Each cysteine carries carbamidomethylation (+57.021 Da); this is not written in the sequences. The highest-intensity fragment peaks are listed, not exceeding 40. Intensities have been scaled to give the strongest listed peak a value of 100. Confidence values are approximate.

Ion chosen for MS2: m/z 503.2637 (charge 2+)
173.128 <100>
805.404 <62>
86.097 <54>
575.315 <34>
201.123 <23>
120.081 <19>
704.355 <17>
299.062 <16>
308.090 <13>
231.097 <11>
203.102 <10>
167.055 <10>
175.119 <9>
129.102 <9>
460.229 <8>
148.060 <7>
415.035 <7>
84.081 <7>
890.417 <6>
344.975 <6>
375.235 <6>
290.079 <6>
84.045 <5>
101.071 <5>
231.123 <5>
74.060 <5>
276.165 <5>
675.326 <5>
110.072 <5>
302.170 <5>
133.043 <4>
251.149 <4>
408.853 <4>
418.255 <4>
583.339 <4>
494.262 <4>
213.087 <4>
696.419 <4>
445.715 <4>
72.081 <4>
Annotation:
ion	m/z
immonium V	72.08
immonium T	74.06
immonium E-H2O	84.05
immonium L/I	86.10
a2	173.13
y1	175.12
b2	201.12
internal TE-CO	203.10
internal TE-H2O	213.09
internal TE	231.10
y2	276.17
b3	302.17
y3	375.24
prec-H2O²⁺	494.26
y5	575.32
y6	704.36
y7	805.40
Candidates, best first:
#1 SITEAEVTR, probability 0.99
PTMs: none
Calculated mass: 1004.5138 Da
Cleavages seen: 6 of 8
Taxon: Bacillus atrophaeus
Precursor neutral mass: 1004.513 Da

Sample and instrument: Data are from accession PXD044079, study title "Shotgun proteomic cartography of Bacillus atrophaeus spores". Sampled organism(s): Bacillus atrophaeus ATCC 9372. enzyme=trypsin. Run on Q Exactive HF.